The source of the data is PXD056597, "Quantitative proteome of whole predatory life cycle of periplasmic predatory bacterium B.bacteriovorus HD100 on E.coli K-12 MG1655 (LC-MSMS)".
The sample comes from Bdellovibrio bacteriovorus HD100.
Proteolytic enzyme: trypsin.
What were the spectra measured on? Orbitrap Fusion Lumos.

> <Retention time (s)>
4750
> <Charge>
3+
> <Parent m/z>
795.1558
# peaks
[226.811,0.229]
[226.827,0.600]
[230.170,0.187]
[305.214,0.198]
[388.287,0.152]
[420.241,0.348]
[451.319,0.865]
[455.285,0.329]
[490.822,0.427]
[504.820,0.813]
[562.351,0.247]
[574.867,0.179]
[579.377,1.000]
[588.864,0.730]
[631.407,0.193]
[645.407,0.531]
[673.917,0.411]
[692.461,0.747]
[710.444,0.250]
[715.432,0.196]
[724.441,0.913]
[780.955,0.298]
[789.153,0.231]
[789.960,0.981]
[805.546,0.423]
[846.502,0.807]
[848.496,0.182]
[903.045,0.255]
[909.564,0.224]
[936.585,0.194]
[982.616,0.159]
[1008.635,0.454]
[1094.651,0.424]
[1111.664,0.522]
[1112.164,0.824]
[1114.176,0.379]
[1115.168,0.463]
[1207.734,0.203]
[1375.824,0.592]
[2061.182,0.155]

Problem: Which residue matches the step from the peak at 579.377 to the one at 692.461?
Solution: The two peaks differ by 113.084; this matches leucine or isoleucine (L/I), residue mass 113.084.

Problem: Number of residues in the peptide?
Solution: Residues: 14.

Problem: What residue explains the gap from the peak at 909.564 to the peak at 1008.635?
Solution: Subtraction gives 99.071, which matches the residue mass of valine (V) (99.068).

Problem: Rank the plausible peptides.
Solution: (tmtpro)-DGK(tmtpro)VPALGTMLIQK(tmtpro) (99%)

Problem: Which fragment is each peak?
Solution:
* 451.319 = y1 +K(tmtpro)
* 579.377 = y2 +Q
* 692.461 = y3 +I
* 805.546 = y4 +L
* 936.585 = y5 +M
* 1094.651 = y7 +GT
* 1207.734 = y8 +L
* 1375.824 = y10 +PA
* 982.616 = y13++ +GK(tmtpro)V
* 420.241 = b1 +(tmtpro)-D
* 909.564 = b3 +GK(tmtpro)
* 455.285 = b3++
* 1008.635 = b4 +V
* 504.820 = b4++
* 588.864 = b6++ +PA
* 645.407 = b7++ +L
* 673.917 = b8++ +G
* 724.441 = b9++ +T
* 789.960 = b10++ +M
* 846.502 = b11++ +L
* 903.045 = b12++ +I
* 562.351 = y2-NH3
* 715.432 = b9-H2O++
* 780.955 = b10-H2O++
* 789.153 = prec-H2O+++
* 305.214 = whole tag